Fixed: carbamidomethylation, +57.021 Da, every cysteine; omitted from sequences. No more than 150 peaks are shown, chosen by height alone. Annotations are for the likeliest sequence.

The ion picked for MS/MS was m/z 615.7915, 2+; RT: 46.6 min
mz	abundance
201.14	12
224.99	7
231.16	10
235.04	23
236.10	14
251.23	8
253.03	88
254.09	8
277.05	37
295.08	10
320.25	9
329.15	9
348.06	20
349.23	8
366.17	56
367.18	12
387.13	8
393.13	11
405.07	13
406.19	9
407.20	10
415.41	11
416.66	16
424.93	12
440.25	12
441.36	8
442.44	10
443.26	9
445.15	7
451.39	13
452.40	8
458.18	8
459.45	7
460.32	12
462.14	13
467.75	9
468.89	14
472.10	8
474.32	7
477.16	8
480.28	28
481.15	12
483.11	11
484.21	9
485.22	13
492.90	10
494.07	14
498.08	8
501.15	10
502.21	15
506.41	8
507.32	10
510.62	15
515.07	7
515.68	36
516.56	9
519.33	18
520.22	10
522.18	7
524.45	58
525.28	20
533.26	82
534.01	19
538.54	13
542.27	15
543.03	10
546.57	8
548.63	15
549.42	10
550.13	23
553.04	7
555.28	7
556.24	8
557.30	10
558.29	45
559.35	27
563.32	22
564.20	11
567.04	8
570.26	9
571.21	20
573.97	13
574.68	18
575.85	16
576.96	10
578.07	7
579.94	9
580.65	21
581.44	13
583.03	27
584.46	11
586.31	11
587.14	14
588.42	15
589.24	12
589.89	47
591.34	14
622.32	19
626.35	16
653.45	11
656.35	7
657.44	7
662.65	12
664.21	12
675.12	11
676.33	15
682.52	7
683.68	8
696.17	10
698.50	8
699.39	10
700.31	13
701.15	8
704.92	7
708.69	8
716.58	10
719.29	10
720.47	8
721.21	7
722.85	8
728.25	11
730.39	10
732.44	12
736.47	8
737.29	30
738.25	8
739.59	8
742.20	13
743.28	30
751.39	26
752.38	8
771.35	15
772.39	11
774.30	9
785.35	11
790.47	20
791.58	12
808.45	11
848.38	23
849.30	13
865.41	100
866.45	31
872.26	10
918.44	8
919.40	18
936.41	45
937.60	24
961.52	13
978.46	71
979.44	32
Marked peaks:
295.08 y2 +EF
622.32 y5 +KAQ
751.39 y6 +E
865.41 y7 +N
978.46 y8 +L
558.29 y9++ +H
253.03 b2 +DH
366.17 b3 +L
480.28 b4 +N
737.29 b6 +EK
808.45 b7 +A
936.41 b8 +Q
533.26 b9++ +E
235.04 b2-H2O
719.29 b6-H2O
918.44 b8-H2O
919.40 b8-NH3
224.99 a2
367.18 b3 iso1
481.15 b4 iso1
738.25 b6 iso1
752.38 y6 iso1
866.45 y7 iso1
937.60 b8 iso1
979.44 y8 iso1
Suggested sequence: DHLNEKAQEF (confidence 0.99)
PTMs: none | Molecular formula: C53H79N15O19 | Theoretical neutral mass: 1229.5677 Da | Bond coverage: 9 of 9 | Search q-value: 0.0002 | Source protein: Probable coatomer subunit epsilon (sec28, O74767) | Location: 268-277 | Organism: Schizosaccharomyces pombe | Order not fixed by the main ion series: none

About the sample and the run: Organism(s): Schizosaccharomyces pombe OY26. The sample: strain: oy26; material: whole cell lysate; extract: in-gel digest with AspN. Digested with Asp-N. Which instrument and fragmentation? LTQ Orbitrap Elite and CID. Fragments were measured at unit resolution, so match them within 0.5 m/z.